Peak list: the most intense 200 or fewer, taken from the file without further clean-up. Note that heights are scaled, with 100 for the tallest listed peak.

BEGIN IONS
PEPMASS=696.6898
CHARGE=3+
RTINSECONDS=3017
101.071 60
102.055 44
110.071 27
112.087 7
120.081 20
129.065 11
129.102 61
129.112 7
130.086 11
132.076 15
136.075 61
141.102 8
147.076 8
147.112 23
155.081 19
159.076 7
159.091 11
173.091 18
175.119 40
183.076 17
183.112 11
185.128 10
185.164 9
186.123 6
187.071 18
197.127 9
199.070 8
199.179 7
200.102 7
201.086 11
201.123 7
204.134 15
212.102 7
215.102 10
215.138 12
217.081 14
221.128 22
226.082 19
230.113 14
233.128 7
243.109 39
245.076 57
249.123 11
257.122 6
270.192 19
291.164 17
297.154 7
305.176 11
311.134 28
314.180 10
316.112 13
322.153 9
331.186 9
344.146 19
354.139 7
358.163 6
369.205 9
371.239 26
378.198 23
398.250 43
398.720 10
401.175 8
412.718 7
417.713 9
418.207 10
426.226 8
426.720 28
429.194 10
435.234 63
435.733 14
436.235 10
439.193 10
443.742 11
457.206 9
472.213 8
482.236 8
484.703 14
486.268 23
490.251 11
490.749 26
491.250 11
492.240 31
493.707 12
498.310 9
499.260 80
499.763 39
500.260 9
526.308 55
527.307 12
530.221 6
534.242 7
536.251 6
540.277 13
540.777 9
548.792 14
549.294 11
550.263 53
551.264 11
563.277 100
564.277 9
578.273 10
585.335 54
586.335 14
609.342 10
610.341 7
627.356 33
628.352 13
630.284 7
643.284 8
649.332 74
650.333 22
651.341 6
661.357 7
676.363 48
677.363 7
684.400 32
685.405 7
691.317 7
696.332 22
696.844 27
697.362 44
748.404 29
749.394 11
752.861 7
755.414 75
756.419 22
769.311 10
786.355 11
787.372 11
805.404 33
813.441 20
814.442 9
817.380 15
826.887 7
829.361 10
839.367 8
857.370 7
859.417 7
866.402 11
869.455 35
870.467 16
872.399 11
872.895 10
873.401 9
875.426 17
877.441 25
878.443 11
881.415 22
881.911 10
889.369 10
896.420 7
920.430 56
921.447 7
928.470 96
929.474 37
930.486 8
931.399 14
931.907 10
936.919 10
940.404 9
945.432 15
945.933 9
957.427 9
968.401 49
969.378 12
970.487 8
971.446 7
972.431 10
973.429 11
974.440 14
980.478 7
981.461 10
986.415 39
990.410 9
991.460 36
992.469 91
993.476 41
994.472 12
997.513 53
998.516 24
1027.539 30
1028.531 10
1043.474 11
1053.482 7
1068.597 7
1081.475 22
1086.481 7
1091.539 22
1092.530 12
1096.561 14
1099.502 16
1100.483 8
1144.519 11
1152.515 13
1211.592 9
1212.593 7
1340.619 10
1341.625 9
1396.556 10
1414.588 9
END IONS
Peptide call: RLQQTQNQVDEVVDIM(+15.99)R
Probability: 0.99
PTMs: oxidation on M16
Precursor mass error: +2.2 ppm
Share of listed intensity explained: 46%
Bond coverage: 15 of 16
Protein's organism: Homo sapiens
Measured neutral mass: 2087.048 Da
Residues whose order the peaks leave open: R1-L2
Annotated peaks:
175.119  y1
322.153  y2
435.234  y3
550.263  y4
649.332  y5
748.404  y6
877.441  y7
992.469  y8
1091.539  y9
270.192  b2
398.250  b3
526.308  b4
627.356  b5
314.180  b5++
755.414  b6
869.455  b7
997.513  b8
499.260  b8++
548.792  b9++
371.239  y3-CH4SO
418.207  y3-NH3
486.268  y4-CH4SO
585.335  y5-CH4SO
684.400  y6-CH4SO
813.441  y7-CH4SO
928.470  y8-CH4SO
1027.539  y9-CH4SO
609.342  b5-H2O
305.176  b5-H2O++
369.205  b6-H2O++
426.226  b7-H2O++
426.720  b7-NH3++
490.251  b8-H2O++
490.749  b8-NH3++
540.277  b9-NH3++
129.112  a1
498.310  a4
344.146  internal VDE
457.206  internal NQVD
472.213  internal QTQN
101.071  imm Q
102.055  imm E
112.087  imm R-NH3
436.235  y3 isotope
491.250  b8-NH3++ isotope
499.763  b8++ isotope
527.307  b4 isotope
540.777  b9-NH3++ isotope
549.294  b9++ isotope
551.264  y4 isotope
586.335  y5-CH4SO isotope
610.341  b5-H2O isotope
650.333  y5 isotope
651.341  y5 2nd isotope
685.405  y6-CH4SO isotope
756.419  b6 isotope
814.442  y7-CH4SO isotope
878.443  y7 isotope
929.474  y8-CH4SO isotope
930.486  y8-CH4SO 2nd isotope
993.476  y8 isotope
994.472  y8 2nd isotope
998.516  b8 isotope

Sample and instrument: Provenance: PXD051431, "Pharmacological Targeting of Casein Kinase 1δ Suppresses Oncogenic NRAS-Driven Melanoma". Source organism: Homo sapiens. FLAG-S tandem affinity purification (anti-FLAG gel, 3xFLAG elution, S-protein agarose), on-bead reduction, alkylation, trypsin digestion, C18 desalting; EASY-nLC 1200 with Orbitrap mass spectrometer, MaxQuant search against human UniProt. The sample: material: cells; treatment: bait: FLAG-S-USP46; extract: tandem affinity purification (anti-FLAG then S-protein). Enzyme used for proteolysis: trypsin. MS instrument: Q Exactive | fragmentation: HCD.